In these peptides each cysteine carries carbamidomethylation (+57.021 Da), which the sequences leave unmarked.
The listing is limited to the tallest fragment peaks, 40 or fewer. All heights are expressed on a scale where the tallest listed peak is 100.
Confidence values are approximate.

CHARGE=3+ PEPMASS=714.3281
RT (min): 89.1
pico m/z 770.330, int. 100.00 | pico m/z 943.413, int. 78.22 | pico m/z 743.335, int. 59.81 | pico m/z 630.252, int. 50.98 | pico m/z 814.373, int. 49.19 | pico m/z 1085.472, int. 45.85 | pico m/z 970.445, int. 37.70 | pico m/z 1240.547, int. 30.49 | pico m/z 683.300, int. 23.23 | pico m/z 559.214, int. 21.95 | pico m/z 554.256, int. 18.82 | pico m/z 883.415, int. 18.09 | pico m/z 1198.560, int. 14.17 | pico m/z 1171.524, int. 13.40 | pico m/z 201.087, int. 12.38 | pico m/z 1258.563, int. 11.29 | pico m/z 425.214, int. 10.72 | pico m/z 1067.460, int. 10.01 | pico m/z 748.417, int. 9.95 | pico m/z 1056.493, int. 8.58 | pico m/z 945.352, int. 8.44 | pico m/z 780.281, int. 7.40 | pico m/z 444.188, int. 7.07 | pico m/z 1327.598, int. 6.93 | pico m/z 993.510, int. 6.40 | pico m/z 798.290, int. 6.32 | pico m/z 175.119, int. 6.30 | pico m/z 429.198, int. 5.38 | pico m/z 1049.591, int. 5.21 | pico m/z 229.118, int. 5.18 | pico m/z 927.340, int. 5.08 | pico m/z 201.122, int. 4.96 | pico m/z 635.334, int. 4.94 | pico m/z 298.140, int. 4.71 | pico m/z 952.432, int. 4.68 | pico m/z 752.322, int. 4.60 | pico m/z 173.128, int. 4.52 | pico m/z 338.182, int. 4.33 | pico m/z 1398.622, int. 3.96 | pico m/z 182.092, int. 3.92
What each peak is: 175.119 is y1 | 338.182 is y2 | 425.214 is y3 | 554.256 is y4 | 683.300 is y5 | 770.330 is y6 | 883.415 is y7 | 970.445 is y8 | 1085.472 is y9 | 1198.560 is y10 | 1327.598 is y11 | 444.188 is b4 | 559.214 is b5 | 630.252 is b6 | 743.335 is b7 | 814.373 is b8 | 943.413 is b9 | 1056.493 is b10 | 1171.524 is b11 | 1258.563 is b12 | 752.322 is y6-H2O | 952.432 is y8-H2O | 1067.460 is y9-H2O | 182.092 is b2-H2O | 1240.547 is b12-H2O | 173.128 is SL-CO internal | 201.087 is AE internal | 201.122 is SL internal | 229.118 is LD internal | 429.198 is AELD internal
Hits:
  QAFD[Dehydrated]DAIAELDSLSEESYR (confidence 45%)
  QAFDD[Dehydrated]AIAELDSLSEESYR (confidence 40%)
Measured neutral mass: 2139.962 Da

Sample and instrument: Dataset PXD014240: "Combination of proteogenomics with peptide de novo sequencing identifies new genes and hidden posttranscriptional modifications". Sample organism: Sordaria macrospora. The protease used was trypsin.